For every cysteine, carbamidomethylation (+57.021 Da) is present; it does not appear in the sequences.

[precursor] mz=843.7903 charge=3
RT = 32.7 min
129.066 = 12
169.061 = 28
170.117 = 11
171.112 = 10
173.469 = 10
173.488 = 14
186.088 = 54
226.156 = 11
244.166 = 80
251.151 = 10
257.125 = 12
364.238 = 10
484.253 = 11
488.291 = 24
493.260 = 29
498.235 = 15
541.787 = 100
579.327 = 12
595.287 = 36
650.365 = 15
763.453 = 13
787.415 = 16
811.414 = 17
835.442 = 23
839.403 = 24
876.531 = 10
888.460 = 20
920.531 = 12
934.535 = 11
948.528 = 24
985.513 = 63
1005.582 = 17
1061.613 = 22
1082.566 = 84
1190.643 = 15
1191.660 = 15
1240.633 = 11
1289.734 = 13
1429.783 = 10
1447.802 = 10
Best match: GQAGGK[hydroxyisobutyryl]LHIIEVGTPPTGNQPFPK
Confidence: 90%
Theoretical neutral mass: 2528.3387 Da
Mass error: +4.1 ppm
Matched intensity: 79%
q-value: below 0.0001
Ions assigned:
244.166: y2 +PK
488.291: y4 +PF
787.415: y7 +GNQ
888.460: y8 +T
985.513: y9 +P
493.260: y9^2+
1082.566: y10 +P
541.787: y10^2+
1240.633: y12 +GT
186.088: b2 +GQ
257.125: b3 +A
835.442: b8
948.528: b9 +I
1061.613: b10 +I
1289.734: b12 +EV
1447.802: b14 +GT
226.156: y2-H2O
484.253: y9-H2O^2+
169.061: b2-NH3
1429.783: b14-H2O
920.531: a9
129.066: AG internal
251.151: LH internal
364.238: LHI internal
498.235: PTGNQ internal
595.287: PPTGNQ internal

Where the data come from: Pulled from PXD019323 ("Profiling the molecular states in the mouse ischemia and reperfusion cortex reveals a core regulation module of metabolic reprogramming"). The biological material was derived from Mus musculus. Digest: trypsin. These are HCD spectra acquired on Q Exactive Plus.